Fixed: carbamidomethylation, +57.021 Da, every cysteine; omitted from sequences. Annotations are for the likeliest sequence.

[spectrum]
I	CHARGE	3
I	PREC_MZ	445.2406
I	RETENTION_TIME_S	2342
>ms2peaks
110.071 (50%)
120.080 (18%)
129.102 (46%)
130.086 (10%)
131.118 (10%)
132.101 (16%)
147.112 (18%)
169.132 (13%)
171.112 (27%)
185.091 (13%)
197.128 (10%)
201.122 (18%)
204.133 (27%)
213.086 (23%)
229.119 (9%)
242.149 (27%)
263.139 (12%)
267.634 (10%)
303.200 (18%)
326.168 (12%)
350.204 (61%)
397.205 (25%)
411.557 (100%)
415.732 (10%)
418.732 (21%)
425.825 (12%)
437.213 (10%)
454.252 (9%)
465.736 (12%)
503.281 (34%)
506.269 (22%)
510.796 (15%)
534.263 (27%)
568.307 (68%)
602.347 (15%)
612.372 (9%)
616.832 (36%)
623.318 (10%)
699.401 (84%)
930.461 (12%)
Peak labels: 411.56 is y(12)^3, 699.40 is y(7), 568.31 is y(11)^2, 350.20 is y(7)^2, 110.07 is imm. H, 129.10 is y(1)-H2O, 616.83 is y(12)^2, 503.28 is y(5), 171.11 is a(2), 534.26 is int. PDLAH, 204.13 is y(2), 397.21 is int. PDLA, 213.09 is int. PD, 418.73 is y(8)^2, 147.11 is y(1), 303.20 is y(3), 201.12 is int. DL-CO, 510.80 is y(10)^2, 602.35 is y(6), 169.13 is int. PV-CO, 185.09 is int. PD-CO, 326.17 is int. PDL, 437.21 is int. DLAH, 130.09 is y(1)-NH3, 197.13 is int. PV, 454.25 is y(9)^2, 229.12 is int. DL
Interpretation: TPDLAHPVAEVGK, probability 99%
Modifications: none
Chemical formula: C59H96N16O19
Theoretical neutral mass: 1332.7038 Da
Error: -2.8 ppm
Cleavages seen: 11 of 12
From protein: Aconitate hydratase, mitochondrial (ACO2, Q99798)
Taxon: Homo sapiens

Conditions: The material is from Homo sapiens. Spectra were acquired by HCD fragmentation.